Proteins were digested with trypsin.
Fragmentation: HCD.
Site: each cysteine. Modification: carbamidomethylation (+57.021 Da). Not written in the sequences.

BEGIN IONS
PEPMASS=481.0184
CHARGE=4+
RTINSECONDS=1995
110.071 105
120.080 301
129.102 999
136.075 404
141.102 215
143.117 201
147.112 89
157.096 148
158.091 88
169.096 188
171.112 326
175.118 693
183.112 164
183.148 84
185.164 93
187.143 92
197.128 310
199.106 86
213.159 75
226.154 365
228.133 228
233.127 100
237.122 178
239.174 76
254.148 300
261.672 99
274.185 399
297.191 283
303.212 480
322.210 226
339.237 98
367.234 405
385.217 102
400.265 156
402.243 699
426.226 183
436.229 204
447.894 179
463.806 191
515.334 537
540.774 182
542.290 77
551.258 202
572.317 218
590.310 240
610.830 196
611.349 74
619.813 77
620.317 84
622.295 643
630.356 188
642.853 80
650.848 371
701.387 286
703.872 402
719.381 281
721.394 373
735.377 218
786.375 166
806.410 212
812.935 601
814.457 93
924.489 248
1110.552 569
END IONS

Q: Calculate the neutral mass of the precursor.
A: With 1.00728 as the proton mass, (m/z − 1.00728) × 4 = 1920.044 Da.

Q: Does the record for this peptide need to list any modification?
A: None.

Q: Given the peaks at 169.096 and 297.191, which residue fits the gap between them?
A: The spacing comes out at 128.095. That corresponds to lysine (K), residue mass 128.095.

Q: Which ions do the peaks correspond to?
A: [(175.118, "y1+"), (274.185, "y2+"), (402.243, "y3+"), (515.334, "y4+"), (630.356, "y5+"), (701.387, "y6+"), (650.848, "y12++"), (812.935, "y16++"), (542.290, "y16+++"), (169.096, "b2+"), (297.191, "b3+"), (610.830, "b13++"), (703.872, "b15++"), (158.091, "y1-NH3+"), (385.217, "y3-NH3+"), (141.102, "a2+"), (228.133, "int GGL")]

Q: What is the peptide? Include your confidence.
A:
1) APKPGGLSLRAGDADLQVR	confident

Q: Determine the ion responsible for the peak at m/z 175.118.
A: The signal at m/z 175.118 corresponds to y1+, namely the last residue (R), charge 1+.

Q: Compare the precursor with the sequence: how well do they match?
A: Taking 481.0208 as the calculated m/z, the error equals -5.0 ppm.

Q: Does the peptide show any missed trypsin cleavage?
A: 1 missed, following R10.